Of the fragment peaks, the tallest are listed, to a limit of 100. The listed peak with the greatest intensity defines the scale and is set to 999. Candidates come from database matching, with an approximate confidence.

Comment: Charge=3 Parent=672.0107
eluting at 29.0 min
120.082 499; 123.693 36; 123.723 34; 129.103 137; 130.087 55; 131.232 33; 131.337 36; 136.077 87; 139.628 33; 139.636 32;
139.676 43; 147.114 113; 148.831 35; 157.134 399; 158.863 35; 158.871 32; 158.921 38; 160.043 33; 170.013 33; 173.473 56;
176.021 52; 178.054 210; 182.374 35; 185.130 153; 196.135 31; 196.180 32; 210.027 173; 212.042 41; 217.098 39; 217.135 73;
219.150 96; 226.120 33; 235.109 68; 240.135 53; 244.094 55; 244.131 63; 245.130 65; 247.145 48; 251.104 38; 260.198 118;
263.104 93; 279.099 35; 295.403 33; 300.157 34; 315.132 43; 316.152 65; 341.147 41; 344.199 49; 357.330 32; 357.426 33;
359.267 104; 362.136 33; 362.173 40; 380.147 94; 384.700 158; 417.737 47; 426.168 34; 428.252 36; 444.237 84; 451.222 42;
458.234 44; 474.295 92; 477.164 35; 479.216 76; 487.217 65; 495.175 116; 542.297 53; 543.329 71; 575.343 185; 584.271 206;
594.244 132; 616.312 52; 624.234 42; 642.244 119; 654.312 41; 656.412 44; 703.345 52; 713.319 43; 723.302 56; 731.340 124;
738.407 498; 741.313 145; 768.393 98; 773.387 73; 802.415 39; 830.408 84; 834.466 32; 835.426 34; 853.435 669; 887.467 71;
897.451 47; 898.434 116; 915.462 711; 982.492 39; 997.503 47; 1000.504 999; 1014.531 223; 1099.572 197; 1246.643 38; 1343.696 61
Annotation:
147.114,y1 +K
260.198,y2 +I
359.267,y3 +V
474.295,y4 +D
575.343,y5 +T
738.407,y6 +Y
853.435,y7 +D
1000.504,y8 +F
1099.572,y9 +V
1246.643,y10 +F
1343.696,y11 +P
185.130,b2 +AI
300.157,b3 +D
428.252,b4 +K
542.297,b5 +N
768.393,b7 +EP
384.700,b7²⁺
915.462,b8 +F
458.234,b8²⁺
1014.531,b9 +V
129.103,y1-H2O
130.087,y1-NH3
835.426,y7-H2O
982.492,y8-H2O
654.312,b6-NH3
897.451,b8-H2O
898.434,b8-NH3
997.503,b9-NH3
157.134,a2
887.467,a8
217.135,internal PF-CO
219.150,internal FV-CO
235.109,internal FD-CO
244.094,internal NE
244.131,internal DK
245.130,internal PF
247.145,internal FV
251.104,internal DY-CO
263.104,internal FD
279.099,internal DY
316.152,internal TDV
341.147,internal NEP
344.199,internal PFV
362.136,internal DYT-H2O
362.173,internal VFD
380.147,internal DYT
426.168,internal FDY
479.216,internal YTDV
487.217,internal DKNE
495.175,internal DYTD
120.082,Imm-F
136.077,Imm-Y
Leading candidate: AIDKNEPFVFDYTDVIK - high, 99%
PTMs: none | Intensity explained: 72% | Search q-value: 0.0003 | Observed mass: 2013.010 Da | Peptide ends: one end was not made by the enzyme | Order taken from the database: A1-I2

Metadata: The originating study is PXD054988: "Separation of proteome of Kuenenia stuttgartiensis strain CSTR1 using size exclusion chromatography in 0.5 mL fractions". Sample from Candidatus Kuenenia stuttgartensis. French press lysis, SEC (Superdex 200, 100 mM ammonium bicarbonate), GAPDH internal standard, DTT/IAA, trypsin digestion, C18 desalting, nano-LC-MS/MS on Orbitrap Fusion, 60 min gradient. Sample details: run type: fraction series; strain: CSTR1; material: cell extract; extract: size exclusion fraction F18 (0.5 mL); fraction: F18. Protein digestion was performed with trypsin. Data were collected with HCD fragmentation on Orbitrap Fusion.